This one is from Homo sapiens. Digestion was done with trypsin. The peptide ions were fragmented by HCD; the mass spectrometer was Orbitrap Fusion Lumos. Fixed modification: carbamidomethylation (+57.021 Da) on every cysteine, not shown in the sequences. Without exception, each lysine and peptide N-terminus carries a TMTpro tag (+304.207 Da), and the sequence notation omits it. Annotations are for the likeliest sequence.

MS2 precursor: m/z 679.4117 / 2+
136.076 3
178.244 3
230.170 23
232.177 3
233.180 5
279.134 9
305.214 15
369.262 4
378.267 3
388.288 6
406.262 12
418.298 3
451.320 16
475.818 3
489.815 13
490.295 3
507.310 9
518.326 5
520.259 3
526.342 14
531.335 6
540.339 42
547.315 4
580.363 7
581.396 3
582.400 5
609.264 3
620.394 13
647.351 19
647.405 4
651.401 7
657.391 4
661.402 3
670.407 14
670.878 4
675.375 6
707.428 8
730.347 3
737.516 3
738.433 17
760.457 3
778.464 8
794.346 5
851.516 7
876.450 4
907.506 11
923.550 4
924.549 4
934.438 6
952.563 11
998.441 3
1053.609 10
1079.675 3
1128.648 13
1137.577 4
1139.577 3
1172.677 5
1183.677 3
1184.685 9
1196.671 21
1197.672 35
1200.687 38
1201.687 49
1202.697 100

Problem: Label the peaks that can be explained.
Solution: 451.320 -> y1, 580.363 -> y2, 651.401 -> y3, 738.433 -> y4, 851.516 -> y5, 952.563 -> y6, 406.262 -> b1, 507.310 -> b2, 620.394 -> b3, 707.428 -> b4, 778.464 -> b5, 907.506 -> b6, 760.457 -> b5-H2O, 378.267 -> a1, 670.407 -> precursor-H2O^2, 305.214 -> cleaved tag

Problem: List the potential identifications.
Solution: TTISAEK - 0.99

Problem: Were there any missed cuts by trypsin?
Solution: Zero.

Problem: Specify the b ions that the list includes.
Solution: b1, b2, b3, b4, b5 and b6.

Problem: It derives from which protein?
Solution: Small subunit processome component 20 homolog (UTP20, O75691), residues 1313 to 1319.

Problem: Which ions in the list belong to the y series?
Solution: y1, y2, y3, y4, y5 and y6.